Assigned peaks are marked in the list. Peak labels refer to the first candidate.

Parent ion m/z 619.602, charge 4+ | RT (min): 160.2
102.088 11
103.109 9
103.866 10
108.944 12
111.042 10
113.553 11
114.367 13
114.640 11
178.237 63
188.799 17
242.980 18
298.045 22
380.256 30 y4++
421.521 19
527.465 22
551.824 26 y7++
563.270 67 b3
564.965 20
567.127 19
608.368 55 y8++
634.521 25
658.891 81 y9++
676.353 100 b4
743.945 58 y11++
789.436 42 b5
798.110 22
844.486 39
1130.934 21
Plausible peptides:
  (+229.16)-MSDILAEGITIVEDINK(+229.16)R	probable, 90%
PTMs: a TMT 6/10/11-plex tag on the N-terminus and a TMT 6/10/11-plex tag on K17 | Calculated mass: 2474.3820 Da | Protein match: Syntaxin binding protein 2 (STXBP2, A0ABI8ABW8) | Protein positions: 47-64 | Measured neutral mass: 2474.379 Da

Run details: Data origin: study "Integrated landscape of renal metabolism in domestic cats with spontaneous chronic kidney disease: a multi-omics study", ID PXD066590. Organism(s): Felis catus. Sample conditions: material: kidney medulla. The digestion used trypsin. Spectra were acquired on Orbitrap Fusion Lumos.